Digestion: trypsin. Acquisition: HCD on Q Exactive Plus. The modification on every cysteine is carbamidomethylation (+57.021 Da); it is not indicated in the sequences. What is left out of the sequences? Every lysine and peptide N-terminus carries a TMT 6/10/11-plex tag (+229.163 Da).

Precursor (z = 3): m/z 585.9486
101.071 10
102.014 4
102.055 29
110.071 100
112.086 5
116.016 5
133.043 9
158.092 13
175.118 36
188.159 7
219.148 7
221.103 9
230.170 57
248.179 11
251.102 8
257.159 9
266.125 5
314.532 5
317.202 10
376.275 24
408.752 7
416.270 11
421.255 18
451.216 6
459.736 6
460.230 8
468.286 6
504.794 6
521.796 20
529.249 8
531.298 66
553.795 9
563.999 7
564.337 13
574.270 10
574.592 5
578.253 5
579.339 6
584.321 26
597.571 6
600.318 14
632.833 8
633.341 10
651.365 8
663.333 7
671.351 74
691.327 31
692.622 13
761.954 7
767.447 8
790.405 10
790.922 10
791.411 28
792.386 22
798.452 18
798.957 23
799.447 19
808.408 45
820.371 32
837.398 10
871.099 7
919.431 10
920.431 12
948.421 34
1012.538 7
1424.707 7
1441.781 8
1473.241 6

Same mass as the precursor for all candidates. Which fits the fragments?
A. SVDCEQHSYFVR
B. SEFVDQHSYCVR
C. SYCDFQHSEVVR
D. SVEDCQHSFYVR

A
Count of matched b and y ions: 11 for A, 2 for B, 2 for C and 8 for D.

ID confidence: 99%
Matched peaks:
immonium Q 101.071
immonium E 102.055
immonium H 110.071
immonium R-NH3 112.086
immonium C(cam) 133.043
y(1)-NH3 158.092
y(1) 175.118
whole tag 230.170
internal SY 251.102
y(2)-NH3 257.159
internal QH 266.125
b(1) 317.202
b(2) 416.270
y(3) 421.255
y(7)-H2O^2+ 459.736
y(7)-NH3^2+ 460.230
b(3) 531.298
b(8)-NH3^2+ 578.253
y(4) 584.321
a(4) 663.333
y(5) 671.351
b(4) 691.327
y(6)-H2O 790.405
y(6) 808.408
b(5) 820.371
a(6) 920.431
b(6) 948.421